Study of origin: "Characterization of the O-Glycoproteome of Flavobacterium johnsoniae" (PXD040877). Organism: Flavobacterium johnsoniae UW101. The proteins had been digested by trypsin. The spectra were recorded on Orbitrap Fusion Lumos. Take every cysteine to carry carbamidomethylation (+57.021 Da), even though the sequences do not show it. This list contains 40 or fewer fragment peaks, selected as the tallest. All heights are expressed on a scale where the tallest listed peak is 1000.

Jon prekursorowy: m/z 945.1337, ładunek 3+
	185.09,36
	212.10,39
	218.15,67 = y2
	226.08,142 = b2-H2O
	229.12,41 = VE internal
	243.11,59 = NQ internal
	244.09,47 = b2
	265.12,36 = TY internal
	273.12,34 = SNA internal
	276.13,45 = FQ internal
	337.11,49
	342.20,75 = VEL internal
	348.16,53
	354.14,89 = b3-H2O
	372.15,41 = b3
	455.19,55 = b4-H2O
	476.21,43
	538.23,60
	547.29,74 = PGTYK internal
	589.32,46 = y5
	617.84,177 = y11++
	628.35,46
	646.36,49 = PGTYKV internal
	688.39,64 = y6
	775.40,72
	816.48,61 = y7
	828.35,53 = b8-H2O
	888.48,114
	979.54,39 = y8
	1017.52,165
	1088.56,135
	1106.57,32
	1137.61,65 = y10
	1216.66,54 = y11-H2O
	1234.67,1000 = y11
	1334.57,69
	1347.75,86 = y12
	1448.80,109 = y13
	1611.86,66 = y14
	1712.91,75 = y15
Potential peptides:
* ENQTTSNAFQTYTIPGTYKVELEAK (prob. 99%)
PTMs: none | Share of listed intensity explained: 75% | Cleavages seen: 13 of 24 | Species: Flavobacterium johnsoniae | Order taken from the database: E1-N2, T4-Q10, G16-T17, E21-E23, A24-K25